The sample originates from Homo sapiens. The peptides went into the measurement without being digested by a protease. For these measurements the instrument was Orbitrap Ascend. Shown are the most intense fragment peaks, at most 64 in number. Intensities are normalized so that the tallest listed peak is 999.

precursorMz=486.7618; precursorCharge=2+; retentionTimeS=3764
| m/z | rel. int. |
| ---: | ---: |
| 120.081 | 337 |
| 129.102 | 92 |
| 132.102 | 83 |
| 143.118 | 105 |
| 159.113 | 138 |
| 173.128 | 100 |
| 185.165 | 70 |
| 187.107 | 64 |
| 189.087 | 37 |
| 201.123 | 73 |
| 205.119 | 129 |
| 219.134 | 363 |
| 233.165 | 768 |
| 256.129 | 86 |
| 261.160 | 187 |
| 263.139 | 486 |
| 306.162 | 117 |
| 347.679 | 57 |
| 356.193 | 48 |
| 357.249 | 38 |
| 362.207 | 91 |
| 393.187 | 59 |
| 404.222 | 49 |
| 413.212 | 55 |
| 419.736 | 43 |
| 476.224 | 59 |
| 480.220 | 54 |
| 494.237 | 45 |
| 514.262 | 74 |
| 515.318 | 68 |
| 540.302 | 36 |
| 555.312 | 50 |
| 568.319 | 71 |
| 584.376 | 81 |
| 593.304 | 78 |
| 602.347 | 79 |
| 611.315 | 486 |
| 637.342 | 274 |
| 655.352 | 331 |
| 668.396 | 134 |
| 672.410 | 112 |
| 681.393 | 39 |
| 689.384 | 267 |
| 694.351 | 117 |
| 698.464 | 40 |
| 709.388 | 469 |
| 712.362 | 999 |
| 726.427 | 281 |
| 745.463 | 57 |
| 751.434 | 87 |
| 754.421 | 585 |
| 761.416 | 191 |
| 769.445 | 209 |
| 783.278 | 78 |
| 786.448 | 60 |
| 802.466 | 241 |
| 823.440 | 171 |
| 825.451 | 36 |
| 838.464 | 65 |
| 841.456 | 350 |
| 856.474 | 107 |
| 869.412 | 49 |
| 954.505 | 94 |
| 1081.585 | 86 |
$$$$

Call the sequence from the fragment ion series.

With m/z 486.7618 and charge 2+, the precursor has a neutral mass of 971.509 Da.

The y-ion series, read from the C-terminus, with a start of 19.018 (water plus a proton):
y1 132.102: +113.084 = L/I
y2 219.134: +87.032 = S
y3 356.193: +137.059 = H
y4 413.212: +57.019 = G
y5 514.262: +101.050 = T
y6 611.315: +97.053 = P
y7 712.362: +101.047 = T
y8 825.451: +113.089 = L/I
Last y ion to whole peptide (MH+): 147.07 = F

b ions: N-terminus first, starting mass one proton (1.007):
b2 261.160: +260.153 = a gap that may be F + L/I (this step gives no order)
b3 362.207: +101.047 = T

Answer: the peptide is FITPTGHSL, with calculated mass 971.508 Da. Telling L from I takes more than these masses.

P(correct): 99%
Annotation: 132.102 is y1 | 219.134 is y2 | 356.193 is y3 | 413.212 is y4 | 514.262 is y5 | 611.315 is y6 | 306.162 is y6²⁺ | 712.362 is y7 | 825.451 is y8 | 261.160 is b2 | 362.207 is b3 | 201.123 is y2-H2O | 593.304 is y6-H2O | 694.351 is y7-H2O | 347.679 is y7-H2O²⁺ | 404.222 is y8-H2O²⁺ | 233.165 is a2 | 256.129 is int. PTG | 393.187 is int. PTGH | 480.220 is int. PTGHS | 120.081 is imm(F)